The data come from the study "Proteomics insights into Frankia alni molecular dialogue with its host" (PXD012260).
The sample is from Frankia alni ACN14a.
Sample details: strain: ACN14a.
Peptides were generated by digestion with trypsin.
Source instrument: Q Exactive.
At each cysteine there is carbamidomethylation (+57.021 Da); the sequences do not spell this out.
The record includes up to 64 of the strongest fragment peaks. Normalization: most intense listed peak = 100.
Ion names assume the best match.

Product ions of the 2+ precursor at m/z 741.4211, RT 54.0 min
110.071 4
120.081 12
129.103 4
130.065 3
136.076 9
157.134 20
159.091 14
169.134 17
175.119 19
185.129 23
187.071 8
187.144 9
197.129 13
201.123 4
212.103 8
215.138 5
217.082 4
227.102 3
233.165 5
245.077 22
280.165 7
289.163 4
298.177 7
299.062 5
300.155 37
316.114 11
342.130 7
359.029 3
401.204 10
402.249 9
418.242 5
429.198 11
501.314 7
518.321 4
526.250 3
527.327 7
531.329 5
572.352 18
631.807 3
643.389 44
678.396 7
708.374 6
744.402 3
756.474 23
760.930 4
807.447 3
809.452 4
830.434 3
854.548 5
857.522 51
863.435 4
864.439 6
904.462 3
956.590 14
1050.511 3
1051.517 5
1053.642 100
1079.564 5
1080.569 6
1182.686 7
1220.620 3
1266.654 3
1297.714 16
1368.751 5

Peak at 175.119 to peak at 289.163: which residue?
That is a gap of 114.044, so it matches asparagine (N) (residue mass 114.043).

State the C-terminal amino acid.
Arginine, written R.

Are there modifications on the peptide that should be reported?
Modifications to report: none.

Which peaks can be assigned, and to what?
- 175.119: y1
- 289.163: y2
- 402.249: y3
- 501.314: y4
- 572.352: y5
- 643.389: y6
- 756.474: y7
- 857.522: y8
- 956.590: y9
- 1053.642: y10
- 527.327: y10++
- 1182.686: y11
- 1297.714: y12
- 1368.751: y13
- 185.129: b2
- 300.155: b3
- 429.198: b4
- 526.250: b5
- 518.321: y10-H2O++
- 157.134: a2
- 401.204: a4
- 169.134: int. PV-CO
- 187.071: int. AD
- 187.144: int. TI-CO
- 197.129: int. PV
- 201.123: int. VT
- 215.138: int. TI
- 217.082: int. DE-CO
- 227.102: int. EP
- 245.077: int. DE
- 280.165: int. PVT-H2O
- 298.177: int. PVT
- 316.114: int. ADE
- 342.130: int. DEP

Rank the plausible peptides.
IADEPVTIAAVLNR, probability 99%

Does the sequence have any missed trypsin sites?
None.

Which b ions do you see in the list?
b2, b3, b4 and b5.

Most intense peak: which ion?
That's y10 at m/z 1053.642, in other words the last 10 residues (PVTIAAVLNR), charge 1+.

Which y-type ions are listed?
y1, y2, y3, y4, y5, y6, y7, y8, y9, y10, y11, y12 and y13.